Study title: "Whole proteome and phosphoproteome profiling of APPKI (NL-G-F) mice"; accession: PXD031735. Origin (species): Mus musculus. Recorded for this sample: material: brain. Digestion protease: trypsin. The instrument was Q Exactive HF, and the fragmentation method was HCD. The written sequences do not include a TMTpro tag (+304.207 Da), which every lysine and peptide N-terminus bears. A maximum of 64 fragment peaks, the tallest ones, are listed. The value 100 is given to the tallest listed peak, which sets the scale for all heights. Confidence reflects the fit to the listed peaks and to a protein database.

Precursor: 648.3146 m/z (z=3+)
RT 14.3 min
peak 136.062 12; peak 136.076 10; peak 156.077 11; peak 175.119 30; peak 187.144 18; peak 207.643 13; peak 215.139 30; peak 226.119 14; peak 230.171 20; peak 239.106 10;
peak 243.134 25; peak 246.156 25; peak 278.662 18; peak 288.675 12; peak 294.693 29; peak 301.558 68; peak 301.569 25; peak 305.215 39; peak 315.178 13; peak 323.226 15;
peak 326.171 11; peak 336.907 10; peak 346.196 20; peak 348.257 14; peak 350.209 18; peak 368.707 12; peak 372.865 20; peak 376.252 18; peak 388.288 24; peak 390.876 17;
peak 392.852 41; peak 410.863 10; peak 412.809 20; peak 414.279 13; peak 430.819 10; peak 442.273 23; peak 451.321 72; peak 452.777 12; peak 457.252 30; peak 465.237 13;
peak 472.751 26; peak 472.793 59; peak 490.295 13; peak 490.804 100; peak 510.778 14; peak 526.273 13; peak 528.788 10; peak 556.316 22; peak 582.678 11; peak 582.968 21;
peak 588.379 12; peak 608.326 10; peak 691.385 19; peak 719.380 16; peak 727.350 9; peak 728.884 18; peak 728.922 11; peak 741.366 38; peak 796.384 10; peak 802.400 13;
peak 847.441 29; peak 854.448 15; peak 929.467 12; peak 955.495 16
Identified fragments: 451.321 [y1], 588.379 [y2], 294.693 [y2^2], 442.273 [b1], 556.316 [b3], 278.662 [b3^2], 719.380 [b4], 847.441 [b5], 472.751 [b6^2], 350.209 [y3-18^2], 414.279 [a1], 691.385 [a4], 136.076 [Y immonium], 305.215 [tag ion]
Match: HGGYQPS[Phospho]DEHK (firm)
Formula: C69[13C]14H126N19[15N]4O28P
Error: -0.6 ppm
Bond coverage: 7 of 10
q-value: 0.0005
Source protein: Creatine kinase B-type (Ckb, Q04447)
Protein's organism: Mus musculus
Observed mass: 1941.922 Da
Residues whose order the peaks leave open: S7-E9